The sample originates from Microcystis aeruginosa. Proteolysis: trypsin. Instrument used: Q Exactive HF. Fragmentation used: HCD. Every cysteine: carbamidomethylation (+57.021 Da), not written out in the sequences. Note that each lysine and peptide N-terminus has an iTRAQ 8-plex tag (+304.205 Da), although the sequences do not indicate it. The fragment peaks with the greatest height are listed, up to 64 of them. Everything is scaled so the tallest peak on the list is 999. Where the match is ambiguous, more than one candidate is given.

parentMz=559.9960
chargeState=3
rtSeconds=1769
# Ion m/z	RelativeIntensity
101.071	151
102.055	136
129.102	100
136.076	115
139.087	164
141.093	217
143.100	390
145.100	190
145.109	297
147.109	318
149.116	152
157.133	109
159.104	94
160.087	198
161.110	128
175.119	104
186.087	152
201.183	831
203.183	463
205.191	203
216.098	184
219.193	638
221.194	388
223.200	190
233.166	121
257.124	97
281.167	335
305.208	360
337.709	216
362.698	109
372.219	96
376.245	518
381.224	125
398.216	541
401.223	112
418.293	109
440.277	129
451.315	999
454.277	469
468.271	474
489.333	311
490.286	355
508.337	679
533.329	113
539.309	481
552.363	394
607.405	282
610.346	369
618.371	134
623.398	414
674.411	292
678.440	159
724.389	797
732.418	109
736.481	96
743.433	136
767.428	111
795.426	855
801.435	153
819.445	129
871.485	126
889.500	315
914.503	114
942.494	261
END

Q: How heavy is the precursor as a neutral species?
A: 1676.966 Da, obtained as 3 × (m/z − 1.00728).

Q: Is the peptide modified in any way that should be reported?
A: No modification to report.

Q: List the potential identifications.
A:
  YAANAFLATK [99%]

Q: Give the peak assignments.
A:
* 136.076 = imm(Y)
* 257.124 = internal AAN
* 305.208 = cleaved tag
* 440.277 = a1
* 451.315 = y1
* 468.271 = b1
* 539.309 = b2
* 552.363 = y2
* 610.346 = b3
* 623.398 = y3
* 724.389 = b4
* 736.481 = y4
* 767.428 = a5
* 795.426 = b5
* 914.503 = a6
* 942.494 = b6

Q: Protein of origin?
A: UDP-glucose 6-dehydrogenase (MAE_18150, B0JWF7), residues 236 to 245.